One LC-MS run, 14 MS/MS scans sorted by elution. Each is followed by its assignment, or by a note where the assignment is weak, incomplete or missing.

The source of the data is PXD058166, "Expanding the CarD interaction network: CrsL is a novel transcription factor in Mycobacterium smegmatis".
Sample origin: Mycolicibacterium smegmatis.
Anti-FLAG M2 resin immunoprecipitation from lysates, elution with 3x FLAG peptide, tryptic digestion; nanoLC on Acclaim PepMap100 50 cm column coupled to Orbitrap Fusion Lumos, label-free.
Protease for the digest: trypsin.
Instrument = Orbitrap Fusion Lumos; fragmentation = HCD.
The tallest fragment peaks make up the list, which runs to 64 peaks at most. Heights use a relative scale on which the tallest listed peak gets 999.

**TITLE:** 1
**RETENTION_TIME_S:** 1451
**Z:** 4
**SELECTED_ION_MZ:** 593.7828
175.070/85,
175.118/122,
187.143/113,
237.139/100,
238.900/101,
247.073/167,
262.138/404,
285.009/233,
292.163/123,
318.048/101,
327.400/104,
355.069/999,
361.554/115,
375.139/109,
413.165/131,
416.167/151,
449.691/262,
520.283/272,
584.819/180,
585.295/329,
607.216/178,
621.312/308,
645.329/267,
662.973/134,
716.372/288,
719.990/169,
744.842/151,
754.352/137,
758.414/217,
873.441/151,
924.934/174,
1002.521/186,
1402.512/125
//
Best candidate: LTDGHFVNSC[Carbamidomethyl]SDALNRPTPDR (fairly confident, 90%)
Identified fragments: 175.12 -> y1, 187.14 -> a2, 520.28 -> y9 2+, 585.30 -> y5, 621.31 -> y11 2+, 719.99 -> y19 3+, 744.84 -> y13 2+, 924.93 -> y16 2+

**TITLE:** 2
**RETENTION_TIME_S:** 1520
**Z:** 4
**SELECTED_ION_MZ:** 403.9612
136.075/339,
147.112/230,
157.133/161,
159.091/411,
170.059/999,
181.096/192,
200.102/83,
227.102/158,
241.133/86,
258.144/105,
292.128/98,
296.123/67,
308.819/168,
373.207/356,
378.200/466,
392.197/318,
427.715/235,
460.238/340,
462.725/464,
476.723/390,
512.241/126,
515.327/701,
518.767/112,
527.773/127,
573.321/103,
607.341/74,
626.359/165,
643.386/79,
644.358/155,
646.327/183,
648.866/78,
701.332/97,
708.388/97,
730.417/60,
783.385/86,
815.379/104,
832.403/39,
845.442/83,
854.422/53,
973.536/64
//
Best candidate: WVDRFAGHAISPEK (fairly confident, 90%)
Identified fragments: 147.11 -> y1, 159.09 -> Imm-W, 258.14 -> y2-H2O, 373.21 -> y3, 460.24 -> y4, 476.72 -> b8-NH3 2+, 512.24 -> b9-NH3 2+, 573.32 -> y5, 644.36 -> y6, 815.38 -> b7-NH3, 832.40 -> b7

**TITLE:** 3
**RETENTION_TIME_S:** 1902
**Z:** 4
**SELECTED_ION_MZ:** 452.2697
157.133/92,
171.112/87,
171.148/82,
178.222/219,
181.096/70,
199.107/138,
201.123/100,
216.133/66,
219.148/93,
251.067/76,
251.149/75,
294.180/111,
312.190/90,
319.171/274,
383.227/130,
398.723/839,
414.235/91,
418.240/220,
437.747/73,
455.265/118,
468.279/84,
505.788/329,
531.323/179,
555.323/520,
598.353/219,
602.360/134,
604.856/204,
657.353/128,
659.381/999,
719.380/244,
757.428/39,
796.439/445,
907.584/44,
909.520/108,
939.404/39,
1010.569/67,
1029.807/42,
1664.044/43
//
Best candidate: SKPTIAVVTLHGAIVSGR (confident, 99%)
Identified fragments: 171.11 -> int. AV, 199.11 -> b2-NH3, 201.12 -> int. VT, 216.13 -> b2, 251.15 -> int. LH, 294.18 -> int. PTI-H2O, 312.19 -> int. PTI, 319.17 -> y3, 383.23 -> b11 3+, 398.72 -> y8 2+, 414.24 -> b4, 418.24 -> y4, 455.27 -> y9 2+, 505.79 -> y10 2+, 531.32 -> y5, 555.32 -> y11 2+, 598.35 -> b6, 602.36 -> y6, 604.86 -> y12 2+, 659.38 -> y7, 796.44 -> y8, 909.52 -> y9, 1010.57 -> y10

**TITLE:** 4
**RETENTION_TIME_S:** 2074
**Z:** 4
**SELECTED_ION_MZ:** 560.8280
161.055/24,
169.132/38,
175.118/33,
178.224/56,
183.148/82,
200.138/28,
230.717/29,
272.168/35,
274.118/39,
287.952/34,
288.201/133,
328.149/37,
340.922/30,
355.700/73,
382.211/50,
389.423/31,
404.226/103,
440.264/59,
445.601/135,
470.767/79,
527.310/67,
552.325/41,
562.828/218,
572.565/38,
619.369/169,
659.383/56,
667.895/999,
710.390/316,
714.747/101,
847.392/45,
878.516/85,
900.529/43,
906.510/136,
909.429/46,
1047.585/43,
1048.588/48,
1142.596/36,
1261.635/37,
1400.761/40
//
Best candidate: VGARPATGPVPLALAQRPAELR (fairly confident, 90%)
Identified fragments: 175.12 -> y1, 200.14 -> a3, 288.20 -> y2, 355.70 -> b8 2+, 404.23 -> b9 2+, 445.60 -> y12 3+, 470.77 -> y8 2+, 527.31 -> y9 2+, 552.33 -> b6, 562.83 -> y10 2+, 619.37 -> y11 2+, 659.38 -> y12-NH3 2+, 667.90 -> y12 2+, 710.39 -> b8, 878.52 -> a10, 906.51 -> b10

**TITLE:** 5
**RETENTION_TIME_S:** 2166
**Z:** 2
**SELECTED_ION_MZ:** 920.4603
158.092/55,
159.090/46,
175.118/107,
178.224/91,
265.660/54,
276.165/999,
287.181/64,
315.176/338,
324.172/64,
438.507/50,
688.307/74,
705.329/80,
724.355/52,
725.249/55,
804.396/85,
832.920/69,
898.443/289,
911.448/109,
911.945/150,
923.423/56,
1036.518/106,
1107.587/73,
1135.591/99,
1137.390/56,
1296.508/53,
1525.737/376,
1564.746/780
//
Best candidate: TGRPYYNAIVWQDTR (fairly confident, 90%)
Identified fragments: 158.09 -> y1-NH3, 159.09 -> Imm-W, 175.12 -> y1, 276.17 -> y2, 287.18 -> a3, 315.18 -> b3, 688.31 -> y5-NH3, 705.33 -> y5, 804.40 -> y6, 911.45 -> prec-H2O 2+, 911.95 -> prec-NH3 2+, 1036.52 -> b9, 1107.59 -> a10, 1135.59 -> b10, 1525.74 -> y12, 1564.75 -> b13

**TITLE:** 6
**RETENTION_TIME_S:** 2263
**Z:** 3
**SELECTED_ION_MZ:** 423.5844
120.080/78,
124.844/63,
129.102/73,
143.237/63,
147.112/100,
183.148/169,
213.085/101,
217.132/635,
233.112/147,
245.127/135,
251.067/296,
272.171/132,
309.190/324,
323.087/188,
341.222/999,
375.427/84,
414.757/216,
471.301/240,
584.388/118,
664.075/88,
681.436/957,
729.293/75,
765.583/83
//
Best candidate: ETLPFPLAKPR (confident, 99%)
Identified fragments: 120.08 -> Imm-F, 213.09 -> b2-H2O, 217.13 -> int. PF-CO, 245.13 -> int. PF, 272.17 -> y2, 309.19 -> y8 3+, 341.22 -> y6 2+, 414.76 -> y7 2+, 471.30 -> y4, 584.39 -> y5, 681.44 -> y6

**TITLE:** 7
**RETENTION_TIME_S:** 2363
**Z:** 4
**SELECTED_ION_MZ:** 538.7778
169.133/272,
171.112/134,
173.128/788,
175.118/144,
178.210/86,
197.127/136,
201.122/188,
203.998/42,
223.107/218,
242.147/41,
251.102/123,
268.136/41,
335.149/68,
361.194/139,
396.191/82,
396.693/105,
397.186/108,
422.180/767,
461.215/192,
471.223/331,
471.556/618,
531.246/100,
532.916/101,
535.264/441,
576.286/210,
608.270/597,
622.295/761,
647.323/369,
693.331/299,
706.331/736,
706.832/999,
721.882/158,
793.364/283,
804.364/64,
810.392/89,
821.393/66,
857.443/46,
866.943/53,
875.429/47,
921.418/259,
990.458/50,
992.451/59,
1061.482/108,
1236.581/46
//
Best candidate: AVSYLQKMGLADEVATYHR (fairly confident, 90%)
Identified fragments: 171.11 -> b2, 175.12 -> y1, 531.25 -> y9 2+, 576.29 -> y4, 647.32 -> y5, 857.44 -> y15-H2O 2+, 875.43 -> y7, 990.46 -> y8

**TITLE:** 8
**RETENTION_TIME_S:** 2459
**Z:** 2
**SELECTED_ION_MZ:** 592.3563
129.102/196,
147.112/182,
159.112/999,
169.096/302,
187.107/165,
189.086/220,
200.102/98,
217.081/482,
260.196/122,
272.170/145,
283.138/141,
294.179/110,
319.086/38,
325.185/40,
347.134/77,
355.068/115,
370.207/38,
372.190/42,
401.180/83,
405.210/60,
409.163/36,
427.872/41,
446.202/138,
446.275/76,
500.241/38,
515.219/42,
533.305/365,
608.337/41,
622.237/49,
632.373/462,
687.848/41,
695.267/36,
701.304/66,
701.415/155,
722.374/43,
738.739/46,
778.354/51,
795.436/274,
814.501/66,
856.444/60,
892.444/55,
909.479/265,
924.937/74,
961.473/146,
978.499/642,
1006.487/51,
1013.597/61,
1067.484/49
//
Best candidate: AVAQIVLLDNK (fairly confident, 90%)
Identified fragments: 129.10 -> y1-H2O, 147.11 -> y1, 370.21 -> b4, 701.42 -> y6, 814.50 -> y7, 1013.60 -> y9

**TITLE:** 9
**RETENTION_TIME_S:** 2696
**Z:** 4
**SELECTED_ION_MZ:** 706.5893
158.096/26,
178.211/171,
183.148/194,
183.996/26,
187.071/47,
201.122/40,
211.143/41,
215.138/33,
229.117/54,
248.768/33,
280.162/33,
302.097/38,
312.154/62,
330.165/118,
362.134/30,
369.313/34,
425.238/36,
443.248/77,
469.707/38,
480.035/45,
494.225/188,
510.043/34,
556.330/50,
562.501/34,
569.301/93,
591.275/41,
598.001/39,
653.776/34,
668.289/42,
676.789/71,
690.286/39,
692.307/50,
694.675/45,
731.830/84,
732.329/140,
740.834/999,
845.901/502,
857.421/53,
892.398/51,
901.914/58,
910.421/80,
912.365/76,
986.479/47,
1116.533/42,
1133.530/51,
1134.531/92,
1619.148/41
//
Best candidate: IDTLLDEGFEPIPSDRPDEDSPTHK (fairly confident, 90%)
Identified fragments: 183.15 -> int. PI-CO, 187.07 -> int. EG, 201.12 -> a2, 211.14 -> int. PI, 215.14 -> int. TL, 229.12 -> b2, 302.10 -> int. DEG, 312.15 -> b3-H2O, 330.17 -> b3, 425.24 -> b4-H2O, 443.25 -> b4, 494.23 -> y13 3+, 556.33 -> b5, 569.30 -> y5, 591.28 -> y10 2+, 692.31 -> y12 2+, 731.83 -> y13-H2O 2+, 732.33 -> y13-H2O 2+ 13C, 740.83 -> y13 2+, 845.90 -> y15 2+, 857.42 -> b8, 901.91 -> y16-NH3 2+, 910.42 -> y16 2+, 986.48 -> b9-H2O, 1133.53 -> b10

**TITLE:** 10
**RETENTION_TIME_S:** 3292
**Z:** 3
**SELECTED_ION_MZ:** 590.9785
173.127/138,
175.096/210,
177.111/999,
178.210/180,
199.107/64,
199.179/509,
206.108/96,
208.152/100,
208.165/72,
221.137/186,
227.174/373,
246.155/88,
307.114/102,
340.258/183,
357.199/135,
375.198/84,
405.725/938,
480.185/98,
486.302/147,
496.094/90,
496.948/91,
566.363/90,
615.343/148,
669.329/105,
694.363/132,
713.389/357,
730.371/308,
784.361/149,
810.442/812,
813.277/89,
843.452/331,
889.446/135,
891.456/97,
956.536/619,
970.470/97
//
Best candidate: LLIFGGEAC[Carbamidomethyl]PPELAQR (fairly confident, 90%)
Identified fragments: 199.18 -> a2, 227.17 -> b2, 340.26 -> b3, 357.20 -> y6 2+, 375.20 -> int. IFGG, 405.73 -> y7 2+, 713.39 -> y6, 810.44 -> y7, 970.47 -> y8
Another precursor seems to contribute: LILLDELPTR (2+, m/z 591.86): 486.30 -> y4, 615.34 -> y5, 730.37 -> y6, 843.45 -> y7, 956.54 -> y8

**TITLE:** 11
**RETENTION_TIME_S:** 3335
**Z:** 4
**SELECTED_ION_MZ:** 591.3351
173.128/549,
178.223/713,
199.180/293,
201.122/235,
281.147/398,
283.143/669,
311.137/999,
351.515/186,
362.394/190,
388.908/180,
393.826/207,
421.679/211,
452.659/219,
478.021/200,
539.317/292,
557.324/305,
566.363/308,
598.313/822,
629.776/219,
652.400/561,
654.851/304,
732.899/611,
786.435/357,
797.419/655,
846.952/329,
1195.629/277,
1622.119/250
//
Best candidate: TGATLLLVEGVIPDHDRAFPLK (fairly confident, 90%)
Identified fragments: 539.32 -> b6-H2O, 557.32 -> b6, 598.31 -> y10 2+, 652.40 -> b7-H2O, 654.85 -> y11 2+, 732.90 -> y13 2+, 797.42 -> y14 2+, 846.95 -> y15 2+

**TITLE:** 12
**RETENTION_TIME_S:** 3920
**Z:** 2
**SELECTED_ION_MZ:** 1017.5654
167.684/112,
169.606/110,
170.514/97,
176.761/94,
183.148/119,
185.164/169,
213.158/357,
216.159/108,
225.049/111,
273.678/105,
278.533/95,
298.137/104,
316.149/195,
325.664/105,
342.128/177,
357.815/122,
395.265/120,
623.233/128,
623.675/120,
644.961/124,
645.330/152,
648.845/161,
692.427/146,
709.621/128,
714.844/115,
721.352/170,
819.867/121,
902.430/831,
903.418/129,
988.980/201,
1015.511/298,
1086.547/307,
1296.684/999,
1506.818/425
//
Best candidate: LVLDSPLPLAIGAEAAAEQR (fairly confident, 90%)
Identified fragments: 185.16 -> a2, 213.16 -> b2, 298.14 -> int. LDS-H2O, 316.15 -> int. LDS, 395.27 -> int. LPLA, 645.33 -> y6, 648.85 -> y13 2+, 902.43 -> y9, 1015.51 -> y10, 1086.55 -> y11, 1296.68 -> y13, 1506.82 -> y15

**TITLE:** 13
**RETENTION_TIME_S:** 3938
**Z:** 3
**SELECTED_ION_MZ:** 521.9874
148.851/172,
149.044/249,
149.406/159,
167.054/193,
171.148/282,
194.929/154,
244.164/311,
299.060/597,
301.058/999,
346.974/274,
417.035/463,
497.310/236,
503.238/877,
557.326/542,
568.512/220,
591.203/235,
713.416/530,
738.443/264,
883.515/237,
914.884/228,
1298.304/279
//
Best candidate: VVANILAGLGVIAEPK (fairly confident, 90%)
Identified fragments: 171.15 -> a2, 244.16 -> y2, 497.31 -> b5, 557.33 -> y5, 713.42 -> y7, 738.44 -> b8, 883.52 -> y9

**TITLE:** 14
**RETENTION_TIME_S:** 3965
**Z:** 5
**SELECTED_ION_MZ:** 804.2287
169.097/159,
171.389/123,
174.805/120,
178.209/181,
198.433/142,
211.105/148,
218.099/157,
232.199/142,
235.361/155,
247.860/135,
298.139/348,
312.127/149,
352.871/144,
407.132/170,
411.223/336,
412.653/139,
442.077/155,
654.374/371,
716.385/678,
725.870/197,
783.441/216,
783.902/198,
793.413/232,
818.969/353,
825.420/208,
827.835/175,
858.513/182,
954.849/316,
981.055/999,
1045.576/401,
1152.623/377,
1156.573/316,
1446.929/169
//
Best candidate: TPAGKTDGSVELPAELFDVEPNIALMHQVVTAQLAAKR (tentative, 60%); something else (tentative, 40%)
Identified fragments: 169.10 -> int. PA, 298.14 -> int. PAE, 411.22 -> int. ELPA, 654.37 -> y18 3+, 783.44 -> y14 2+, 783.90 -> b16 2+, 818.97 -> y15 2+, 858.51 -> y8, 981.06 -> y18 2+, 1045.58 -> y19 2+, 1152.62 -> y21 2+, 1156.57 -> b12